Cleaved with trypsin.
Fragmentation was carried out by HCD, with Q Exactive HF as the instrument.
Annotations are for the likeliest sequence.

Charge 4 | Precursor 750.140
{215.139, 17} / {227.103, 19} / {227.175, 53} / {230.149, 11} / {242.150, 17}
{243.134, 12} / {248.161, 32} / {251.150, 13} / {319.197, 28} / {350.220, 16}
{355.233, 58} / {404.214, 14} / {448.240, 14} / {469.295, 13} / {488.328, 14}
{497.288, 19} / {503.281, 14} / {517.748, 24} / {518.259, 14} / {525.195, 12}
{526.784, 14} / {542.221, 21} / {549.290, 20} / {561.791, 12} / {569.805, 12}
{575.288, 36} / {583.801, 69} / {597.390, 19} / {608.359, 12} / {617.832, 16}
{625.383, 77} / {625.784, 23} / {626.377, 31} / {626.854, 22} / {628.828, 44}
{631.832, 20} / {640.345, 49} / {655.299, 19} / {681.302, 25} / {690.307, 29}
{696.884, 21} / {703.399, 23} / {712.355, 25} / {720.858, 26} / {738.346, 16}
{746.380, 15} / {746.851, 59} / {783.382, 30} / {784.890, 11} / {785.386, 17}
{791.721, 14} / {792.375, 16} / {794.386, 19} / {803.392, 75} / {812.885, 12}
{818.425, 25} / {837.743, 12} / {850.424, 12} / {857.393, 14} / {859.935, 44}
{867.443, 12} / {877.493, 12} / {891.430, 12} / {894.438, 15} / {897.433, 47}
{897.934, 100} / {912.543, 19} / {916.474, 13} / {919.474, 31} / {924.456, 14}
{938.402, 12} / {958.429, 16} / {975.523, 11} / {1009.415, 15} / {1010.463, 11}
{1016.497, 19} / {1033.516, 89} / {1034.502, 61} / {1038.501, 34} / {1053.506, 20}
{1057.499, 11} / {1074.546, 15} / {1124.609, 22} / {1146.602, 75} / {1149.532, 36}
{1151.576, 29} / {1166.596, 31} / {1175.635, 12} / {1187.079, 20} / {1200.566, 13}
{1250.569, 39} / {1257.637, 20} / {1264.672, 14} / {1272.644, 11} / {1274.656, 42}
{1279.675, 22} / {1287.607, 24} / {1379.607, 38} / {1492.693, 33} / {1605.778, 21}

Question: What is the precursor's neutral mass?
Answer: 2996.531 Da, found by subtracting 1.00728 from the m/z and multiplying the difference by 4.

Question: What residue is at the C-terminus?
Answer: Lysine, written K.

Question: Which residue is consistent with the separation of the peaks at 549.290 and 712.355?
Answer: Observed 163.065, residue mass 163.063, matched to tyrosine (Y).

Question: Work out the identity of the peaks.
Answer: 248.161: y2 +TK, 319.197: y3 +A, 448.240: y4 +E, 549.290: y5 +T, 712.355: y6 +Y, 783.382: y7 +A, 897.433: y8 +N, 1034.502: y9 +H, 517.748: y9^2+, 1250.569: y11 +TD, 625.784: y11^2+, 1379.607: y12 +E, 690.307: y12^2+, 1492.693: y13 +I, 746.851: y13^2+, 1605.778: y14 +I, 803.392: y14^2+, 859.935: y15^2+ +I, 916.474: y16^2+ +L, 1187.079: y21^2+, 791.721: y21^3+, 488.328: b4, 625.383: b5 +H, 526.784: b9^2+, 1166.596: b10 +N, 583.801: b10^2+, 1279.675: b11 +L, 640.345: b11^2+, 696.884: b12^2+ +I, 230.149: y2-H2O, 681.302: y12-H2O^2+, 794.386: y14-H2O^2+, 608.359: b5-NH3, 575.288: b10-NH3^2+, 631.832: b11-NH3^2+, 597.390: a5, 215.139: int IE-CO, 227.103: int PE, 227.175: int LI, 243.134: int IE, 251.150: int IH, 350.220: int VIH, 497.288: int FVIH, 542.221: int PESNN

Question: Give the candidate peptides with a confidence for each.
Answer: KFVIHPESNNLIIIETDHNAYTEATK 99%

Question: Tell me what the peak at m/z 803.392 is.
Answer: That peak, m/z 803.392, is y14^2+: the last 14 residues (IIETDHNAYTEATK), charge 2+.

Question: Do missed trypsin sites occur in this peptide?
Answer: The enzyme failed to cut after K1, giving a count of 1.